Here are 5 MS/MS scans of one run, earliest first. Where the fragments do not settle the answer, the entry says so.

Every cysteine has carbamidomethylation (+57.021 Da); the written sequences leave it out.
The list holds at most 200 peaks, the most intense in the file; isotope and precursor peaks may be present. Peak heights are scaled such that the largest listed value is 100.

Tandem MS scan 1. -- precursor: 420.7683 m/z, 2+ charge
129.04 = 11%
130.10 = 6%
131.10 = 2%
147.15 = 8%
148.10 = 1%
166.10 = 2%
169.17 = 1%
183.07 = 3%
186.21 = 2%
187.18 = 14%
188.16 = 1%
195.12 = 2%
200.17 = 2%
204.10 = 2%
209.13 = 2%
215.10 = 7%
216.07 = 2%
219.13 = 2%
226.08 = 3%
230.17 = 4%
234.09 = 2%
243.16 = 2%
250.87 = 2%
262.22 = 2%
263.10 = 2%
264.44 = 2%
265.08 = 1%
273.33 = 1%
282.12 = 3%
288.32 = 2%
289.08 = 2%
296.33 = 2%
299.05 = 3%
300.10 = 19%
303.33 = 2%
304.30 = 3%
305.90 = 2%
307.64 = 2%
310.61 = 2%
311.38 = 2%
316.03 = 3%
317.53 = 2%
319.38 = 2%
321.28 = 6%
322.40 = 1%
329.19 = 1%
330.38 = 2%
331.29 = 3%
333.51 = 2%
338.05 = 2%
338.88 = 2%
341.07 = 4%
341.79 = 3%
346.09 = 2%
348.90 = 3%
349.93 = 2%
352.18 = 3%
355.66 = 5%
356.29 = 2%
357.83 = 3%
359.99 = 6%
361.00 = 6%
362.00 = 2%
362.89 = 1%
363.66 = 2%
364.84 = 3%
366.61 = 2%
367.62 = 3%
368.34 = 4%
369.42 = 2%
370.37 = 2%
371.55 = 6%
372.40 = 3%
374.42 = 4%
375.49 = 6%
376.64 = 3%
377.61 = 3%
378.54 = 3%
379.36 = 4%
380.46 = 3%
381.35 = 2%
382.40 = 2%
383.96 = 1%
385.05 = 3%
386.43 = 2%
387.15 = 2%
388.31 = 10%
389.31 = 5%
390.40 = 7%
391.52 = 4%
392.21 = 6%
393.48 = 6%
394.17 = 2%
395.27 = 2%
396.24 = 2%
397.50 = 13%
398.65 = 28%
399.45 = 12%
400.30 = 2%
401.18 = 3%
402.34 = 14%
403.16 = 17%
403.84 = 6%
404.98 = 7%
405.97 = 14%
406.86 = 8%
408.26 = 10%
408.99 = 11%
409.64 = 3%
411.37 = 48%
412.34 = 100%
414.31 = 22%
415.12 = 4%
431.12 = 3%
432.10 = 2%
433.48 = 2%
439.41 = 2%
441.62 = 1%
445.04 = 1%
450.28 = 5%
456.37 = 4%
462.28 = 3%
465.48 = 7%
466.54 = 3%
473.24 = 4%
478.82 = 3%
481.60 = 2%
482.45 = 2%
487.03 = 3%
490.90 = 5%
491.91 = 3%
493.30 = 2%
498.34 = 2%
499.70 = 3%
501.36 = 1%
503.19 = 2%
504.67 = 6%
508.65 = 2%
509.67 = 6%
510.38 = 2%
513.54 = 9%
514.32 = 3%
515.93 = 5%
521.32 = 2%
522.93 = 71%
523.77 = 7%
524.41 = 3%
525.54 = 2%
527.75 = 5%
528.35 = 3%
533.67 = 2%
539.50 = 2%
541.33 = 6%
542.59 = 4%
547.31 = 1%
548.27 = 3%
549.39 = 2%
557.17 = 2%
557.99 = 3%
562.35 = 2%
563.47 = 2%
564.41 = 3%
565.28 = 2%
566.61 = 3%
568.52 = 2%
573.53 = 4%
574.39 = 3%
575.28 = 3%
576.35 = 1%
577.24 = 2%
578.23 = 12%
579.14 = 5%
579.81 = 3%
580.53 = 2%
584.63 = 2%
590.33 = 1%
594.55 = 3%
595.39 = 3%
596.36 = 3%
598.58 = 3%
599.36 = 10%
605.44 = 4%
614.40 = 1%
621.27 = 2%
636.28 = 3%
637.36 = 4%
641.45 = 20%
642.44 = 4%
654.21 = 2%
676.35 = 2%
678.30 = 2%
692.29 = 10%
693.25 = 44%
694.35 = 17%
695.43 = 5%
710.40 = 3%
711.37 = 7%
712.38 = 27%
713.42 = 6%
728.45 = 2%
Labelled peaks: y1 +K (147.15), y4 +LPG (414.31), y6 +VK (641.45), y7 +A (712.38), b2 +QA (200.17), y1-H2O (129.04), y2-NH3 (187.18), b2-NH3 (183.07), b3-NH3 (282.12), parent-H2O^2 (411.37), y4 iso1 (415.12), y6 iso1 (642.44), y7 iso1 (713.42)
What it could be:
* QAVKLPGK (medium)

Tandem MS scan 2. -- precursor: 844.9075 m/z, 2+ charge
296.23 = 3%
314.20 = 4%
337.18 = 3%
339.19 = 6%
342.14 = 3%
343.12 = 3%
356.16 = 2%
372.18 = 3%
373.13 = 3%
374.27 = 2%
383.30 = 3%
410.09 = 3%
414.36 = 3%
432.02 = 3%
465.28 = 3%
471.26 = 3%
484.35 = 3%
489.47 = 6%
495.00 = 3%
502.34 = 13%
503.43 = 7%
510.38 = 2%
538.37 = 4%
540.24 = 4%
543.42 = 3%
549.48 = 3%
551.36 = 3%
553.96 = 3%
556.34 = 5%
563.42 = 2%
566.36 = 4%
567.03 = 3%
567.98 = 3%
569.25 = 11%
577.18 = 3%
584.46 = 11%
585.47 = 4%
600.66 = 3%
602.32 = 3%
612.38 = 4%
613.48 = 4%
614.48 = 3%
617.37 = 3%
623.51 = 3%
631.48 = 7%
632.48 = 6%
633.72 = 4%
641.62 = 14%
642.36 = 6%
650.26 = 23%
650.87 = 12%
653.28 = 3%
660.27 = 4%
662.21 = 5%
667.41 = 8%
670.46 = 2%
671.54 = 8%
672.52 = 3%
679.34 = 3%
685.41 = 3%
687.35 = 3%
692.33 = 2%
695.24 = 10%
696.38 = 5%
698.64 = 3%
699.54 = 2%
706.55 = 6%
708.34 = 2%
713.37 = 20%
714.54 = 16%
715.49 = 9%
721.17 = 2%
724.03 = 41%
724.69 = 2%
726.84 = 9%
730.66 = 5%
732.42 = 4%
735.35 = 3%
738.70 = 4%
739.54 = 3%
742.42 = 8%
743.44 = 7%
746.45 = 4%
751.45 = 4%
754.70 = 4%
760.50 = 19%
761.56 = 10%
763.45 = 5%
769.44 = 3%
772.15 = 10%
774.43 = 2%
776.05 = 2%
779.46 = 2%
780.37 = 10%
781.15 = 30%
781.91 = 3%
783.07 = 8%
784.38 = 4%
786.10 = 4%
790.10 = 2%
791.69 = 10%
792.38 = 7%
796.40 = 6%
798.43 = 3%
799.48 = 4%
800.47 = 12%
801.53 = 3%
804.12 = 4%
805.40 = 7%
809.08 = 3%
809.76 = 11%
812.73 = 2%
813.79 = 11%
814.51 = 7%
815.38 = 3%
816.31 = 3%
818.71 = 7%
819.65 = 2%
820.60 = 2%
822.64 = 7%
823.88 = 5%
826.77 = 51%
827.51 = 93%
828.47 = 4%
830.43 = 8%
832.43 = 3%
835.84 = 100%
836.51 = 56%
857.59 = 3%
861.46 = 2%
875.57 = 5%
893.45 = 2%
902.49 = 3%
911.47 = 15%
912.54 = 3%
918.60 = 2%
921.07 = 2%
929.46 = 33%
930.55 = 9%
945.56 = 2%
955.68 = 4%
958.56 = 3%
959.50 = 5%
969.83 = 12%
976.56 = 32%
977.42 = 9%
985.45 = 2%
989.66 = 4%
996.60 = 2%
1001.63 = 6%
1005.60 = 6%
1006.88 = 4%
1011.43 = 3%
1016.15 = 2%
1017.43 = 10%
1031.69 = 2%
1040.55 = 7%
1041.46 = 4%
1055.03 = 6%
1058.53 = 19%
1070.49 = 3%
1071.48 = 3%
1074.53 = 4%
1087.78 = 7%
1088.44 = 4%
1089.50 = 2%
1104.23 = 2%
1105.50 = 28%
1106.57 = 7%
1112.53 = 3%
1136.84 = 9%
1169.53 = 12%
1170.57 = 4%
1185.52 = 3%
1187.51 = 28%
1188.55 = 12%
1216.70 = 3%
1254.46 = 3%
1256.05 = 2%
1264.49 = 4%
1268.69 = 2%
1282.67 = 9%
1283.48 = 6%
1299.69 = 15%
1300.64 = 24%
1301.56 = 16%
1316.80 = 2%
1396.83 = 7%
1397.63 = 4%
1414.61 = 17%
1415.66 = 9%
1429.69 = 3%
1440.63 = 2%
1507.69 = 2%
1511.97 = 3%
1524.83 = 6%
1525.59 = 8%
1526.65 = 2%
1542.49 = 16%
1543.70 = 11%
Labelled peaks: no assignments
What it could be: no confident match

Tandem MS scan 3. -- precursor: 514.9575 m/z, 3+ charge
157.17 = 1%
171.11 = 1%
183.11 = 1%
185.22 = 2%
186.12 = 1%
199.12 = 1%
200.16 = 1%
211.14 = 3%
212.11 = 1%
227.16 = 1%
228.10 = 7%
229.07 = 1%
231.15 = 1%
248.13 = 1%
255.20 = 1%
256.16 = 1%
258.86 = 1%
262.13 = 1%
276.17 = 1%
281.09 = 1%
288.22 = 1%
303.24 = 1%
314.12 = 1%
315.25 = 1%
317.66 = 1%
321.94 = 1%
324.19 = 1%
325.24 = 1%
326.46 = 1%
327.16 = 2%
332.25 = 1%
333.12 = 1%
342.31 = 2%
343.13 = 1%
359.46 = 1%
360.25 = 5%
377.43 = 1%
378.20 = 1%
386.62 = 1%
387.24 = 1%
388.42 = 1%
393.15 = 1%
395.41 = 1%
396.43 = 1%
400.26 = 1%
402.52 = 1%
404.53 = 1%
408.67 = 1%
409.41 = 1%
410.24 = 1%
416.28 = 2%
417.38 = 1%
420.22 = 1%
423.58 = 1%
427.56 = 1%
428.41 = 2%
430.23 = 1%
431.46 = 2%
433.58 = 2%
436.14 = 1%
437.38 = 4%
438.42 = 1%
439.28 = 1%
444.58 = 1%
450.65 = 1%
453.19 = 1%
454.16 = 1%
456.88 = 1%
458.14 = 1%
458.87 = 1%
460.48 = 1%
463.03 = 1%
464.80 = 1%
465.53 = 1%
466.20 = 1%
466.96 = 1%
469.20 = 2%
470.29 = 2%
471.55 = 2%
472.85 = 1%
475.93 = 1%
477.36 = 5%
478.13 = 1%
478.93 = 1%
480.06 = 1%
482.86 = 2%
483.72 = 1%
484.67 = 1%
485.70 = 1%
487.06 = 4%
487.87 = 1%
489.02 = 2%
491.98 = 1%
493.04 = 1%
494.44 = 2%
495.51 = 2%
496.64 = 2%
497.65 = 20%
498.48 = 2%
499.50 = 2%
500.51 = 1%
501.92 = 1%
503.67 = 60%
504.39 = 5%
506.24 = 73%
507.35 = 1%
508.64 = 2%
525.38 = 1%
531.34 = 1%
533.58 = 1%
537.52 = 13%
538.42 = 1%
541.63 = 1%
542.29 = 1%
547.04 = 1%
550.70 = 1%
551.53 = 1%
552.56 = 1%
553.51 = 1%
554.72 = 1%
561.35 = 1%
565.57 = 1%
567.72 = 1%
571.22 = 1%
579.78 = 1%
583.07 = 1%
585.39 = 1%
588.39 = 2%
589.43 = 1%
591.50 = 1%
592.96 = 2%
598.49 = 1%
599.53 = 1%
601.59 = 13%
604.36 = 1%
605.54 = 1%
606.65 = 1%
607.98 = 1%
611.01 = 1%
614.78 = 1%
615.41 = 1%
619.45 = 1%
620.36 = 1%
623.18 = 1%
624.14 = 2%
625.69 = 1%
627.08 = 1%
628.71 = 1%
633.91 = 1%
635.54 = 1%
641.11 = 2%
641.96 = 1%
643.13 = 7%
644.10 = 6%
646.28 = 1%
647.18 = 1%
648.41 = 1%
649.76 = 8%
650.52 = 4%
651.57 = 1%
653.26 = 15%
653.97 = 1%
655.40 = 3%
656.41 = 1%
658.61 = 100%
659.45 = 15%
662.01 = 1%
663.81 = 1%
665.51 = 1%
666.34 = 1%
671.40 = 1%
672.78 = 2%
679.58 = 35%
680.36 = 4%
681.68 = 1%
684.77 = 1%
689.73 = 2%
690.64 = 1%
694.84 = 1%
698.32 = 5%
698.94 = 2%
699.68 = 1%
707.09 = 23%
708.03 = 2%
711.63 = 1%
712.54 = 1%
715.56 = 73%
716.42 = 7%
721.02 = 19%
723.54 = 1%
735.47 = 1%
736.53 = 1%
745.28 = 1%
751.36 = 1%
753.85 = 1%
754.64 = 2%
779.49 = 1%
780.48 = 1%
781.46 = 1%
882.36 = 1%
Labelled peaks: y7^2 (437.38), y8^2 +V (487.06), y9^2 +T (537.52), y10^2 +Q (601.59), y11^2 +N (658.61), y12^2 +N (715.56), b2 +IN (228.10), b2-NH3 (211.14), b6-NH3 (653.26), b9-H2O^2 (497.65), y11-H2O^2 or y11-NH3^2 (649.76)
What it could be:
* INNQTVTLQDLRK (fairly high)
Chemical formula: C65H115N21O22; Intensity explained: 37%; Cleavages seen: 6 of 12; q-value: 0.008; Stretches of unproven order: T7-K13

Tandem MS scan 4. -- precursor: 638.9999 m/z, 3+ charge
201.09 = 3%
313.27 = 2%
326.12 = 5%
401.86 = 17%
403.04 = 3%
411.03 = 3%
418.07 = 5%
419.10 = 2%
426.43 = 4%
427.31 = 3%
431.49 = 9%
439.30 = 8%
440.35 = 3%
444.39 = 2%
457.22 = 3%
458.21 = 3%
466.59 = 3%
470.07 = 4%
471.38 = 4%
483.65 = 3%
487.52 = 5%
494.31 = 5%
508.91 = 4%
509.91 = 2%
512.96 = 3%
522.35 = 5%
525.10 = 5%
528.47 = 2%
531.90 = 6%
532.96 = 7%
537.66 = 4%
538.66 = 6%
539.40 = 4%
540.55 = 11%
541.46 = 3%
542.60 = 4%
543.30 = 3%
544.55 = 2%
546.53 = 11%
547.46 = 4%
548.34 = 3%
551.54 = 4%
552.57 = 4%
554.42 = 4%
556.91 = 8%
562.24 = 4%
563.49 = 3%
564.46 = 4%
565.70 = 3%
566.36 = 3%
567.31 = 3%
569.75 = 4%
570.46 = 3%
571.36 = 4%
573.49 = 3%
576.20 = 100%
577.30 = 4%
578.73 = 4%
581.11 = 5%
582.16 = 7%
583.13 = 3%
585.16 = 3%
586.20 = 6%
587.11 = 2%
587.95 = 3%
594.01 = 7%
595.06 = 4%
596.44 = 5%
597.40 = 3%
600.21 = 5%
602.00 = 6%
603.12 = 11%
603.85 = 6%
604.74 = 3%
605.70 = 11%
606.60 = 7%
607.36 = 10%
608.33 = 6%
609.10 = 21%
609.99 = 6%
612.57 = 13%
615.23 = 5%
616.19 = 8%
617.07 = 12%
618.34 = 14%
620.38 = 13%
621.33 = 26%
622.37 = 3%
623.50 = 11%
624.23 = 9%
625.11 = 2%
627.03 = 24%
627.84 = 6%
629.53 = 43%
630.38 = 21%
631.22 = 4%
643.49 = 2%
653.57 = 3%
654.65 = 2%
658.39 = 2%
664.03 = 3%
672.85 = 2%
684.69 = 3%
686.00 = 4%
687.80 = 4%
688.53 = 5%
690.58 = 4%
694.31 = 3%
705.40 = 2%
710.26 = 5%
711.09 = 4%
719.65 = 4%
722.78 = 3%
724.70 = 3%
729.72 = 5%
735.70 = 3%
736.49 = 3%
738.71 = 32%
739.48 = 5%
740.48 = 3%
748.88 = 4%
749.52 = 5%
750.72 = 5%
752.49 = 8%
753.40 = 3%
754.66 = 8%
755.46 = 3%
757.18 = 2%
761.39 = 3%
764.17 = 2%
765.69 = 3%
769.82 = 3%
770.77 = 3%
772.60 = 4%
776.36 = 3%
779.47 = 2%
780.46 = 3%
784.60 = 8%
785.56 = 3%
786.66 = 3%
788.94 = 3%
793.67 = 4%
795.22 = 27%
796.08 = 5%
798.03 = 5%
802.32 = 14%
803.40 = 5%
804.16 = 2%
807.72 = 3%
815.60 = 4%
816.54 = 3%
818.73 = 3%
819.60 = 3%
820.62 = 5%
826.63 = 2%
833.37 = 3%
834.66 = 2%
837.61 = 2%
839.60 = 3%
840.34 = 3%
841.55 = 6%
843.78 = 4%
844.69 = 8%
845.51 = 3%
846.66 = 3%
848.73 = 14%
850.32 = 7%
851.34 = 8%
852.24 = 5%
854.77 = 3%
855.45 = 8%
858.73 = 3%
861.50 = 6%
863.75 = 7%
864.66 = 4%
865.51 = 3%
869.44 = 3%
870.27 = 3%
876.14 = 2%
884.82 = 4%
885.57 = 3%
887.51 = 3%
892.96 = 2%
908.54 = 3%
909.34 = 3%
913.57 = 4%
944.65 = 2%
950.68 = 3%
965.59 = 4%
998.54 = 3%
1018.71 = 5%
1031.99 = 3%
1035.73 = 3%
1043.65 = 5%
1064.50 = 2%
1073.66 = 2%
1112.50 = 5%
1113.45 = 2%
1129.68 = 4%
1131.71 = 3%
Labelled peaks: y8^2 (431.49), y14^2 (738.71), y15^2 +I (795.22), y16^3 +H (576.20), b7 (752.49), b8 +V (851.34), b15^2 (784.60), b16^2 +K (848.73), b17^3 +E (609.10), b7 iso1 (753.40), b8 iso1 (852.24)
What it could be:
* TSHITIVVSDGKEEAKEA via the M+1 peak (fairly high)
Chemical formula: C81H136N22O31; Intensity explained: 20%; Cleavages seen: 9 of 17; Stretches of unproven order: T1-S2, T5-V7, S9-D10, G11-A15

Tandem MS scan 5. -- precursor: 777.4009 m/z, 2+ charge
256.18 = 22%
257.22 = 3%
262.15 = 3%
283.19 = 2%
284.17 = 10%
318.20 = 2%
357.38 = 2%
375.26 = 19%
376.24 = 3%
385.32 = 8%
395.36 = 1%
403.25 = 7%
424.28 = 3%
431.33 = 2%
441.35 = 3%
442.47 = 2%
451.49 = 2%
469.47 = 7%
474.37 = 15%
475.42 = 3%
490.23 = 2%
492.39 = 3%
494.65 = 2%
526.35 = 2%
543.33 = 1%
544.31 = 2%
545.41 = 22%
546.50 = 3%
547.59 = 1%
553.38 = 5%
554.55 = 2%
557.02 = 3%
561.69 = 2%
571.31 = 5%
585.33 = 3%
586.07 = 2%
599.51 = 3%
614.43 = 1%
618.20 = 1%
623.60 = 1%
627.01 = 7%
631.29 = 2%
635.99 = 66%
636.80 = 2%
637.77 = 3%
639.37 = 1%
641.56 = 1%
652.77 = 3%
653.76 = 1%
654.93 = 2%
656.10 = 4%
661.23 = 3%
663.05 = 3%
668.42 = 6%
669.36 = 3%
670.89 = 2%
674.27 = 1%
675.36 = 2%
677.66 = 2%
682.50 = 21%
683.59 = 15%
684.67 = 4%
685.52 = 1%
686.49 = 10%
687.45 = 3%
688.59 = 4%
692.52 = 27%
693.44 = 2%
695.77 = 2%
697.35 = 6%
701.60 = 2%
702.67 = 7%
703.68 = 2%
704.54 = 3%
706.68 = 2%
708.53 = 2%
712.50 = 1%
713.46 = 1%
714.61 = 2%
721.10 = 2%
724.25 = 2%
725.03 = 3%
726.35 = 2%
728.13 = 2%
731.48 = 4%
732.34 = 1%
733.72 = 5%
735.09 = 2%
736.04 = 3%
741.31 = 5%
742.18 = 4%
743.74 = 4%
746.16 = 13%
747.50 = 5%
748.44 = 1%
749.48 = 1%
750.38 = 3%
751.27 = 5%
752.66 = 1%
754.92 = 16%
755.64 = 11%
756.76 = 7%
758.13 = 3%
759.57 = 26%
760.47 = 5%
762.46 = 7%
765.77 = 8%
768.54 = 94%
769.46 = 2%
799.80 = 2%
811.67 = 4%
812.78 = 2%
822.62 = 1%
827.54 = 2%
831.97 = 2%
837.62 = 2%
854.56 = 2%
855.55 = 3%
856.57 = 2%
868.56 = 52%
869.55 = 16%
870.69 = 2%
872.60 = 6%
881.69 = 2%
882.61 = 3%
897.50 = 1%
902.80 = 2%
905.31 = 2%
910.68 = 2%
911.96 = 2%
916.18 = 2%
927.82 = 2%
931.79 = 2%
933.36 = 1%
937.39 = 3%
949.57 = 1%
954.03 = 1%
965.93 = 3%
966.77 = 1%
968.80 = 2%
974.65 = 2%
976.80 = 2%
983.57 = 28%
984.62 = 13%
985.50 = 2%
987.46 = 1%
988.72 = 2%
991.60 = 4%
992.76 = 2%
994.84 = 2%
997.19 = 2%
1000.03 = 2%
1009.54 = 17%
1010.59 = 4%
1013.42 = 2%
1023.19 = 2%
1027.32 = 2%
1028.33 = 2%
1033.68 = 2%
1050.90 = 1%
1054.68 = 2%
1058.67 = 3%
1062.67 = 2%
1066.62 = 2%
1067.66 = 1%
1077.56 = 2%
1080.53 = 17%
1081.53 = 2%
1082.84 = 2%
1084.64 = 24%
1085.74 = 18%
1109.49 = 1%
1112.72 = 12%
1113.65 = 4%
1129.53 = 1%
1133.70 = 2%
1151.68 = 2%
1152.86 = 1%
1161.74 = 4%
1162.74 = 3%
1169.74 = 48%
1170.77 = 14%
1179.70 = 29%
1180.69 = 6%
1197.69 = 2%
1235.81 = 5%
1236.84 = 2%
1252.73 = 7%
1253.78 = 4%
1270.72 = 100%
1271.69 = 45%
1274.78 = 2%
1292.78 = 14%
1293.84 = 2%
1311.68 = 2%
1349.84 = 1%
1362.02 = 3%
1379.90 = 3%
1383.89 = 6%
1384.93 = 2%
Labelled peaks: no assignments
What it could be: no peptide assigned

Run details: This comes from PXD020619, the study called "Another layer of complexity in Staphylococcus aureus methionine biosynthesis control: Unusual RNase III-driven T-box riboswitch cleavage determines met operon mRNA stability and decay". Sample from Staphylococcus aureus subsp. aureus str. Newman. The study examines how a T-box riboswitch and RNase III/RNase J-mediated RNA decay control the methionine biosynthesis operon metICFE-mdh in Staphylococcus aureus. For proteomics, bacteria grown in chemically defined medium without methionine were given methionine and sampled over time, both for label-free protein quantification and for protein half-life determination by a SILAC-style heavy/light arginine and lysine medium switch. Experimental condition: strain: Newman; material: cells; medium: chemically defined medium without methionine; treatment: methionine addition after methionine deprivation; dose: 10 mM methionine; time: 60 min after methionine addition; method: Orbitrap Elite, label-free. Digestion of the proteins employed trypsin. Frag. method: CID. Low-resolution MS/MS; allow 0.5 m/z on fragment masses.